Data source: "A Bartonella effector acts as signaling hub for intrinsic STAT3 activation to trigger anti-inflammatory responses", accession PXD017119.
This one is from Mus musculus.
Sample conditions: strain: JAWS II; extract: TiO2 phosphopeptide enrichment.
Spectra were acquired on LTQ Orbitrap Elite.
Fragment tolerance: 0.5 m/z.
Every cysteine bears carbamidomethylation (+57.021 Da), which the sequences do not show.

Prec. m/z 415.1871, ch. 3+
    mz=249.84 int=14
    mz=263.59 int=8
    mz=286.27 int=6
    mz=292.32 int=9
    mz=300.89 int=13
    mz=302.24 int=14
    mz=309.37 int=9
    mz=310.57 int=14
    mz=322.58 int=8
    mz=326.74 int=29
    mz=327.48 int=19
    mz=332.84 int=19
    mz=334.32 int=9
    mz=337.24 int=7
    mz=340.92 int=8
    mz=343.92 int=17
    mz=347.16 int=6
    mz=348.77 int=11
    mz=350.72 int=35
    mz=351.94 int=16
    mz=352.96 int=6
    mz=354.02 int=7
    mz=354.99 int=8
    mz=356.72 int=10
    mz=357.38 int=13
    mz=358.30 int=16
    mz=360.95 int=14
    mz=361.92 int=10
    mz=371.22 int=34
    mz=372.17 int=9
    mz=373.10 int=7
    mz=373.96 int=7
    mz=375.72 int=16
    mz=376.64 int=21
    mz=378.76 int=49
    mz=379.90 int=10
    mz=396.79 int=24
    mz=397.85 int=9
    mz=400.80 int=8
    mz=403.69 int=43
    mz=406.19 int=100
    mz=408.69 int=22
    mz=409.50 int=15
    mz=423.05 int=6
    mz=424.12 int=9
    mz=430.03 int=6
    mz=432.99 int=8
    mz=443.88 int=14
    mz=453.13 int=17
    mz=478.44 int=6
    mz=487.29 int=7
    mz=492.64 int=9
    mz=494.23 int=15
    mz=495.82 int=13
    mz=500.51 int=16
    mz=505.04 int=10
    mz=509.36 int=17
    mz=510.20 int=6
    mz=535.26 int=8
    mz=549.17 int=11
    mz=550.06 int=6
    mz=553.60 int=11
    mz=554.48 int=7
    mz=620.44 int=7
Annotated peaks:
494.23 → y(4)+
292.32 → b(5)++
424.12 → b(7)++ +S(ph)P
492.64 → b(8)++ +H
620.44 → y(6)-H3PO4+
371.22 → b(3)-H2O+
443.88 → b(8)-H3PO4++
372.17 → b(3)-H2O+ M+1
Candidates, best first:
  HHNHGS(ph)PHLK, very strong
PTMs: phosphorylation on S6
Backbone bonds with an ion: 4 of 9
Protein: Cyclin-L1 (Ccnl1, Q52KE7)
Residues: 446-455
Residues the ladder does not order: H1-G5, L9-K10